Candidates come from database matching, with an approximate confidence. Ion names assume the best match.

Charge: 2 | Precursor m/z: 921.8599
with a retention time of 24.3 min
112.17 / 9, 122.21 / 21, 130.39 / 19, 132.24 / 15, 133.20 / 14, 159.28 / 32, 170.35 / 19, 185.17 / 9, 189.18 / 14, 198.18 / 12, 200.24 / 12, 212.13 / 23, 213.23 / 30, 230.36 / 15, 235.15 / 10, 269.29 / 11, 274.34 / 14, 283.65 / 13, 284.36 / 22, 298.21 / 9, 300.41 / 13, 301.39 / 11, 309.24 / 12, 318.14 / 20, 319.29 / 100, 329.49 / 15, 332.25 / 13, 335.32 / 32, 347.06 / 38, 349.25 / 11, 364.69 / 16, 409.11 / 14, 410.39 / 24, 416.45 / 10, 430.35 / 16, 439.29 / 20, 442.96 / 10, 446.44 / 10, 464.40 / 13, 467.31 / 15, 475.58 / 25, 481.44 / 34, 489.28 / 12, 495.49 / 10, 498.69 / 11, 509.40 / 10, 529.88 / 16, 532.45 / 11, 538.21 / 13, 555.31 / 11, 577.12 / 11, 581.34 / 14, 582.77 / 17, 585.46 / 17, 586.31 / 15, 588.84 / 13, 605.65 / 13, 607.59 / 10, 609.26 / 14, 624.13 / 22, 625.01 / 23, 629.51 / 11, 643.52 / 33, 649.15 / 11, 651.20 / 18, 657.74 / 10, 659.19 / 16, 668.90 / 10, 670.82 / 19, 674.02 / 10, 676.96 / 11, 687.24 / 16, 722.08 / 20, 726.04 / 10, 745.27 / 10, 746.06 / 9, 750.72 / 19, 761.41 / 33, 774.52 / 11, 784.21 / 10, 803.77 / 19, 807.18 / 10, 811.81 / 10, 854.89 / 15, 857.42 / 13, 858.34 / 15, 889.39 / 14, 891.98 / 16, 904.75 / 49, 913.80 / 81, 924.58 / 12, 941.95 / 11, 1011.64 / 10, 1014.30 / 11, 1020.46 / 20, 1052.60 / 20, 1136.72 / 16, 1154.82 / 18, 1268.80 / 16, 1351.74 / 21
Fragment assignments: 319.29 a2, 913.80 precursor-NH3++, 347.06 b2, 761.41 y5, 335.32 y2, 159.28 immonium W, 1052.60 y7, 464.40 y3, 924.58 y6, 774.52 b6-NH3
Shortlist:
* C[Carbamidomethyl]WQTNTQYHC[Carbamidomethyl]EC[Carbamidomethyl]R, 99%
Molecular formula: C74H107N25O25S3
Explained intensity: 21%
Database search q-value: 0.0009
Protein: Neurogenic locus notch homolog protein 1 (Notch1, Q01705)
Protein positions: 1074-1086
Precursor neutral mass: 1841.705 Da

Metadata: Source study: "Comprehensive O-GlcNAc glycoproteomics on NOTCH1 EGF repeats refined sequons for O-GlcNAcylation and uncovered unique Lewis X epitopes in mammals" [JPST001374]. The sample comes from Mus musculus. Mouse NOTCH1 EGF repeat fragments expressed in HEK293T cells with EOGT ± FUT1/FUT2/FUT9, purified, protease digested; glycopeptides analysed by LC-MS/MS on an Orbitrap Fusion. Recorded for this sample: genotype: EOGT and FUT1 overexpression. Digestion was done with trypsin. Instrument: Orbitrap Fusion, HCD. Fragment m/z values are accurate only to about 0.5.